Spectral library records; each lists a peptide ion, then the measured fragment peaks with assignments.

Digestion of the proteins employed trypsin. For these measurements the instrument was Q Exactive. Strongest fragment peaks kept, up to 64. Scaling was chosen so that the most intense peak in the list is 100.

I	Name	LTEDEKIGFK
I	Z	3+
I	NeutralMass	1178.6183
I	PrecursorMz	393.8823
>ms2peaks
101.070; 8%
102.056; 14% "Imm-E"
120.082; 27% "Imm-F"
125.108; 5%
129.103; 100% "y1-H2O"
130.087; 30% "y1-NH3"
140.071; 25%
142.123; 18%
147.113; 40% "y1"
151.029; 4%
152.107; 7%
158.081; 2%
158.093; 2%
168.066; 12%
170.046; 2%
177.102; 6%
181.061; 6%
185.092; 13%
187.145; 12% "a2"
197.129; 3% "b2-H2O"
199.072; 3%
199.182; 12%
203.103; 51%
213.088; 8%
215.139; 7% "b2"
217.082; 4%
222.124; 3%
227.066; 7%
231.099; 14%
231.149; 2%
240.135; 22%
245.077; 7%
258.144; 3%
294.181; 10% "y2"
297.038; 7%
299.046; 6%
317.147; 3%
319.173; 3%
335.208; 4%
346.124; 5% "internal TED"
351.204; 41% "y3"
353.215; 3%
355.163; 3% "internal DEK-H2O"
356.110; 3%
373.173; 2% "internal DEK"
432.257; 9%
443.671; 2%
446.275; 2% "y4-H2O"
464.289; 30% "y4"
468.247; 4%
486.255; 6% "internal DEKI"
543.284; 7%
561.302; 28%
592.382; 10% "y5"
597.287; 3%
672.320; 3%
674.382; 4%
691.346; 2%
703.408; 7% "y6-H2O"
711.985; 2%
721.427; 9% "y6"
836.450; 33% "y7"
947.487; 6% "y8-H2O"
965.505; 3% "y8"
END
Assignment confidence: 0.99

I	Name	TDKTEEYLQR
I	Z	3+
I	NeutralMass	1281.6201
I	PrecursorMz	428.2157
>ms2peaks
102.056; 14% "Imm-E"
110.072; 10%
112.088; 4% "Imm-R-NH3"
115.087; 3%
116.071; 6%
119.050; 7%
120.081; 22%
129.067; 5%
129.103; 44%
130.086; 3%
131.118; 3%
136.076; 100% "Imm-Y"
143.118; 3%
147.113; 5%
158.093; 8% "y1-NH3"
171.077; 5%
175.120; 37% "y1"
187.144; 2%
189.088; 3% "a2"
192.102; 3%
195.113; 4%
201.136; 5%
203.104; 2% "internal TE-CO"
204.134; 2%
209.092; 5%
213.088; 2% "internal TE-H2O"
217.082; 4% "b2"
226.119; 12%
227.102; 2%
231.098; 5% "internal TE"
242.150; 3% "internal LQ"
244.130; 6% "internal DK"
244.166; 2%
249.161; 5%
268.140; 6%
269.125; 4%
283.144; 14%
286.151; 16% "y2-NH3"
303.178; 40% "y2"
327.166; 5% "b3-H2O"
341.219; 4%
345.178; 4% "b3"
359.027; 3%
360.141; 3% "internal TEE"
381.224; 3%
399.235; 3% "y3-NH3"
405.248; 4%
416.263; 40% "y3"
418.206; 3%
446.224; 2% "b4"
461.248; 4%
475.227; 4%
546.267; 9%
579.328; 22% "y4"
589.330; 4%
637.306; 13%
690.364; 5% "y5-H2O"
691.351; 3% "y5-NH3"
693.331; 4%
708.364; 11% "y5"
819.391; 2% "y6-H2O"
837.409; 7% "y6"
920.448; 2% "y7-H2O"
938.454; 12% "y7"
END
Assignment confidence: 0.99

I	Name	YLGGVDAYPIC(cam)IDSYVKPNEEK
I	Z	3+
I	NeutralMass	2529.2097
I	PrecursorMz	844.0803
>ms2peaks
119.050; 4%
129.103; 12% "y1-H2O"
130.086; 2% "y1-NH3"
133.043; 5% "Imm-C(cam)"
136.076; 100% "Imm-Y"
147.113; 4% "y1"
157.098; 2% "internal GV"
171.113; 2% "internal LG"
183.150; 14% "internal PI-CO"
207.114; 2%
211.145; 7% "internal PI"
212.103; 3% "internal PN"
214.119; 4% "internal GGV"
215.104; 3% "internal VD"
228.136; 3% "internal LGG"
233.093; 2%
240.135; 2%
246.127; 5% "internal IC(cam)-CO"
249.161; 42% "a2"
258.145; 3% "y2-H2O"
272.125; 4% "internal GVD"
274.123; 4% "internal IC(cam)"
276.156; 3% "y2"
277.156; 10% "b2"
280.165; 3%
299.208; 2%
301.116; 6%
303.205; 2%
329.147; 5% "internal GGVD"
332.161; 2% "internal AYP"
334.176; 2% "b3"
341.147; 4% "internal PNE"
350.136; 2% "internal DAY"
360.194; 4%
371.176; 14% "internal PIC(cam)"
372.184; 3%
378.204; 2%
387.188; 3% "y3-H2O"
389.149; 5% "internal C(cam)ID"
400.184; 4%
447.189; 6% "internal DAYP"
462.273; 2%
465.196; 2% "internal DSYV"
470.189; 4% "internal PNEE"
484.265; 3%
519.241; 2% "y4"
535.253; 2%
598.284; 3% "y5-H2O"
599.288; 10% "internal PIC(cam)ID"
616.296; 36% "y5"
726.374; 3% "y6-H2O"
744.391; 13% "y6"
849.384; 3%
948.459; 2%
1006.519; 4% "y8"
1093.556; 7% "y9"
1196.615; 5%
1208.582; 11% "y10"
1321.657; 5% "y11"
1481.695; 12% "y12"
1482.720; 3%
1483.696; 2%
1691.834; 20% "y14"
1692.815; 4%
END
Assignment confidence: 0.99

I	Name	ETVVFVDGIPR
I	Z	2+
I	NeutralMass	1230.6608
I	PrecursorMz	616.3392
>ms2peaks
101.071; 3%
102.055; 8% "a1"
110.072; 6%
115.087; 3%
116.071; 3%
120.081; 36% "Imm-F"
129.103; 17%
130.086; 9%
136.076; 5%
140.071; 12%
147.113; 15%
157.134; 4%
158.081; 6%
158.093; 4% "y1-NH3"
171.149; 14%
173.129; 7% "internal TV-CO"
175.119; 15% "y1"
183.076; 3%
183.113; 5% "internal TV-H2O"
185.092; 10%
185.165; 5%
187.144; 5%
195.077; 19%
199.181; 6%
200.104; 13%
201.123; 9% "internal TV"
203.103; 13% "a2"
213.087; 52% "b2-H2O"
215.139; 5%
216.099; 4%
219.150; 14% "internal VF-CO"
228.134; 9%
231.097; 16% "b2"
233.165; 6%
247.144; 8% "internal VF"
255.146; 28% "y2-NH3"
260.196; 7%
261.157; 7%
266.150; 3%
270.145; 9%
272.125; 5% "internal VDG"
272.172; 25% "y2"
284.159; 6%
294.145; 18%
311.172; 6%
312.155; 37% "b3-H2O"
330.167; 12% "b3"
357.214; 3%
390.198; 3%
411.222; 5% "b4-H2O"
419.190; 7% "internal FVDG"
429.228; 3%
442.277; 82% "y4"
557.305; 28% "y5"
621.343; 3%
644.433; 4%
656.373; 42% "y6"
676.364; 3%
789.456; 3%
803.441; 100% "y7"
902.508; 52% "y8"
1001.564; 8%
1039.546; 3% "b10-H2O"
1182.636; 3%
END
Assignment confidence: 0.99